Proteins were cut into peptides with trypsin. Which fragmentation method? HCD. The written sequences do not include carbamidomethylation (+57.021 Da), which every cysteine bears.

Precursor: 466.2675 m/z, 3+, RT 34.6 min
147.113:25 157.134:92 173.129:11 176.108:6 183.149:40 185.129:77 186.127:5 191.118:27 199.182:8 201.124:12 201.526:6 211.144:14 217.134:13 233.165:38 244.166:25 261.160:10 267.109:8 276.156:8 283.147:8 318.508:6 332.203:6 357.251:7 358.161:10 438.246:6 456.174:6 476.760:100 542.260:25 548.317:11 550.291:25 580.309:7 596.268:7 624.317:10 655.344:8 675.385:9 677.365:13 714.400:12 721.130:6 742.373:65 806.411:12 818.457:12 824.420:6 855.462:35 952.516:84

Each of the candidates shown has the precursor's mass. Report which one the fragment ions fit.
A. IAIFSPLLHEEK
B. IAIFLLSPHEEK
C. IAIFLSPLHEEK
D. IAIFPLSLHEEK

D
How many b and y ions does each candidate match? 8 for A, 7 for B, 8 for C and 10 for D.

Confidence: 99%
Fragment ions: 147.113 is y1, 157.134 is a2, 173.129 is internal LS-CO, 183.149 is internal PL-CO, 185.129 is b2, 201.124 is internal LS, 211.144 is internal PL, 233.165 is internal IF-CO, 261.160 is internal IF, 267.109 is internal HE, 276.156 is y2, 476.760 is y8(2+), 542.260 is y4, 548.317 is internal PLSLH, 550.291 is y9(2+), 655.344 is y5, 677.365 is internal PLSLHE, 742.373 is y6, 855.462 is y7, 952.516 is y8